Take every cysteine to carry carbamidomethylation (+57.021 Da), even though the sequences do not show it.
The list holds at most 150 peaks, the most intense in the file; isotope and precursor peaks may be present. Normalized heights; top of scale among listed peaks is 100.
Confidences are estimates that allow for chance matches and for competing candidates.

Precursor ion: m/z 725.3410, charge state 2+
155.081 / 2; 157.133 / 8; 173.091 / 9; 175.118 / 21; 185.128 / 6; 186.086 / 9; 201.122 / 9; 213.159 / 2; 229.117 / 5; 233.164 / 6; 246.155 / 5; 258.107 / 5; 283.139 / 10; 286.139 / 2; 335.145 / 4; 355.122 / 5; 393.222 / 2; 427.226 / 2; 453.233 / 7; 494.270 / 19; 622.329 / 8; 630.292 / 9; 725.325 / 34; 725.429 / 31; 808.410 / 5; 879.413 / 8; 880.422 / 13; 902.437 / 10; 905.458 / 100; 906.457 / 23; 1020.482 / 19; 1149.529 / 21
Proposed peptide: ATQEDPWQTFAR
Est. probability: 99%
Mods: none
Molecular formula: C64H92N18O21
Mass error: -0.7 ppm
Explained intensity: 63%
Bond coverage: 10 of 11
Neutral mass: 1448.667 Da
Residues whose order the peaks leave open: A1-T2
Assignments: 905.458 is y7; 906.457 is y7 13C; 175.118 is y1; 1149.529 is y9; 494.270 is y4; 1020.482 is y8; 283.139 is b3-H2O; 630.292 is y10-H2O²⁺; 173.091 is b2; 622.329 is y5; 453.233 is y7²⁺; 808.410 is y6; 258.107 is int QE; 246.155 is y2; 155.081 is b2-H2O; 393.222 is y3

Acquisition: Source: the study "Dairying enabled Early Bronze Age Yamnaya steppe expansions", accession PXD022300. The sample: organism: Homo sapiens; material: dental calculus (ancient). Digestion enzyme: trypsin. Acquisition instrument: Q Exactive HF.